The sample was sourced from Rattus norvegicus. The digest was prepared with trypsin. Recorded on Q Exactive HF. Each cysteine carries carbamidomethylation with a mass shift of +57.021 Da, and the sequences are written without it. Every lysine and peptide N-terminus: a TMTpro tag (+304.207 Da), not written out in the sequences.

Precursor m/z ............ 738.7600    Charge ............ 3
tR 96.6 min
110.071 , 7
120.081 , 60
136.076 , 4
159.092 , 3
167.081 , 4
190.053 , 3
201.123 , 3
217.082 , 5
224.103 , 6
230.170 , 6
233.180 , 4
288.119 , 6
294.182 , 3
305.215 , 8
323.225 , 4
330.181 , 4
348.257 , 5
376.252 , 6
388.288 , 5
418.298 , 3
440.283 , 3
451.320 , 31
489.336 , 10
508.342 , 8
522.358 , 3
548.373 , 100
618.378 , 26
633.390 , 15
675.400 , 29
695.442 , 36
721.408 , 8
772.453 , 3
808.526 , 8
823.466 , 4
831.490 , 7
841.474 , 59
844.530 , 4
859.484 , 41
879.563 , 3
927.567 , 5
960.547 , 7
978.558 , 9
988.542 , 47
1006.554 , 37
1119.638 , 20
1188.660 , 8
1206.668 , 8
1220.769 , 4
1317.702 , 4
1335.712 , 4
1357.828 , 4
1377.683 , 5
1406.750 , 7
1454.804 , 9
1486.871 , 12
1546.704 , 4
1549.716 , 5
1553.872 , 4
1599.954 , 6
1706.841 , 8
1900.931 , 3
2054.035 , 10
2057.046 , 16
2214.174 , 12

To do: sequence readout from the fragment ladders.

With m/z 738.7600 and charge 3+, the precursor has a neutral mass of 2213.258 Da.

y ladder, starting at 19.018 for water plus a proton, read from the C-terminus:
y1 451.320: +432.302 = K(+304.21)
y2 548.373: +97.053 = P
y3 695.442: +147.069 = F
y4 808.526: +113.084 = L/I
y5 879.563: +71.037 = A
What is left from the last y ion to MH+: 1334.70 = residues not identified by this step

Reading from the N-terminal end, the b series starts at a proton (1.007):
b1 376.252: +375.245 = A with the terminal +304.21
b2 489.336: +113.084 = L/I
b3 618.378: +129.042 = E
b4 675.400: +57.022 = G
b5 772.453: +97.053 = P
b6 859.484: +87.031 = S
b7 1006.554: +147.070 = F
b8 1119.638: +113.084 = L/I
b9 1206.668: +87.030 = S
b10 1335.712: +129.044 = E
b11 1406.750: +71.038 = A

The match is ALEGPSFLSEAIFPK (calculated mass 2213.259 Da). Note that the steps do not separate L from I.

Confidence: firm
Fragment matches:
mz,ion
451.320,y1
548.373,y2
695.442,y3
808.526,y4
879.563,y5
440.283,y5(2+)
376.252,b1
489.336,b2
618.378,b3
675.400,b4
772.453,b5
859.484,b6
1006.554,b7
1119.638,b8
1206.668,b9
1335.712,b10
1406.750,b11
841.474,b6-18
988.542,b7-18
1188.660,b9-18
1317.702,b10-18
348.257,a1
831.490,a6
978.558,a7
201.123,internal-LS
217.082,internal-SE
288.119,internal-SEA
120.081,imm(F)
305.215,intact tag